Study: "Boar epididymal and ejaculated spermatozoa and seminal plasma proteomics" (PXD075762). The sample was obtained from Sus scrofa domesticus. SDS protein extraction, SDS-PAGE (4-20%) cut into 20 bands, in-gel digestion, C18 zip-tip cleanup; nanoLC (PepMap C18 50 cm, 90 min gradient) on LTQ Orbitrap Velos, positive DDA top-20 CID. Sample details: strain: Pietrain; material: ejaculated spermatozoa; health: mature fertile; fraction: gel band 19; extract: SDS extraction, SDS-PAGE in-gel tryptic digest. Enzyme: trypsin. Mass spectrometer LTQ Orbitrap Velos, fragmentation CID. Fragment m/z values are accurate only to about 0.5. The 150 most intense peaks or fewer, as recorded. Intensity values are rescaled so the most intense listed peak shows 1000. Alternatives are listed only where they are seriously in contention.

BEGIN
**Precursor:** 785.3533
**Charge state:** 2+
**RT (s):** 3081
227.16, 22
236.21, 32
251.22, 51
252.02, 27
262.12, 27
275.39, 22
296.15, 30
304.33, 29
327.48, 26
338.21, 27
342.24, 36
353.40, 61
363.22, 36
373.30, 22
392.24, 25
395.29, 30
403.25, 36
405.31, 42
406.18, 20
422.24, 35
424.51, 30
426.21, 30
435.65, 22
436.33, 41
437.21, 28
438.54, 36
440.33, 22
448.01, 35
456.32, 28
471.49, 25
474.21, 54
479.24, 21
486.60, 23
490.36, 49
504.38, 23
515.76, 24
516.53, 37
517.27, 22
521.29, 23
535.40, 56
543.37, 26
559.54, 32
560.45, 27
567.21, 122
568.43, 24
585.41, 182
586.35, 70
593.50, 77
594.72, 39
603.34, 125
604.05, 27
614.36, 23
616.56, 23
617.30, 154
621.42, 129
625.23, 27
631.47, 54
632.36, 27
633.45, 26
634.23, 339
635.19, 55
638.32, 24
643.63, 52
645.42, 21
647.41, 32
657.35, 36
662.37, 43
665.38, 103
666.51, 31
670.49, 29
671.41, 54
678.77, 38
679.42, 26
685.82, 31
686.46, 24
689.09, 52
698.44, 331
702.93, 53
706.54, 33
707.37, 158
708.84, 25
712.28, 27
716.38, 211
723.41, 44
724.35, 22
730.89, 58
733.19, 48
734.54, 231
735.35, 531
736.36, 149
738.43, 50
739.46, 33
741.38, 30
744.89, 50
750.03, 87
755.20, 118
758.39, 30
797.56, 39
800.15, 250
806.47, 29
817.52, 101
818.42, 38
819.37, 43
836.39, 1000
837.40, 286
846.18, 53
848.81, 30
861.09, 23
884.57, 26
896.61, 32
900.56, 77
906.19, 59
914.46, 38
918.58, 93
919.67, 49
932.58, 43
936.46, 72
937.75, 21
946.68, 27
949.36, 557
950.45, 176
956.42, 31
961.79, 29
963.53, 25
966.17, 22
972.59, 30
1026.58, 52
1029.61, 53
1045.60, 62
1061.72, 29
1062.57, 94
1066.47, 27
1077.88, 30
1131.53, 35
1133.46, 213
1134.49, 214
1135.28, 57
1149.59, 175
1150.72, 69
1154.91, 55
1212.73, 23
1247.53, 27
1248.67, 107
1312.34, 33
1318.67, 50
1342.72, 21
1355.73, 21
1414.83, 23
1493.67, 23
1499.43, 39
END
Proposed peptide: GVTYSLITTC(+57.02)C(+57.02)TGH
Conf.: confident
Alternative assignments: none found
Monoisotopic mass: 1568.6963 Da
Precursor mass error: -2.7 ppm
Explained intensity: 50%
Protein: Sperm acrosome associated 4 (SPACA4, D5K890)
Organism: Sus scrofa
Residues the ladder does not order: G1-V2, T3-Y4, C11-H14
Assigned peaks:
  403.25 b(4)-H2O+
  474.21 y(4)+
  490.36 b(5)-H2O+
  593.50 a(6)+
  603.34 b(6)-H2O+
  617.30 y(5)-NH3+
  621.42 b(6)+
  634.23 y(5)+
  635.19 y(5)+ M+1
  698.44 y(12)-H2O++
  707.37 y(12)++
  716.38 b(7)-H2O+
  734.54 b(7)+
  735.35 y(6)+
  736.36 y(6)+ M+1
  817.52 b(8)-H2O+
  836.39 y(7)+
  837.40 y(7)+ M+1
  918.58 b(9)-H2O+
  919.67 b(9)-H2O+ M+1
  949.36 y(8)+
  950.45 y(8)+ M+1
  1062.57 y(9)+
  1131.53 y(10)-H2O+
  1149.59 y(10)+
  1150.72 y(10)+ M+1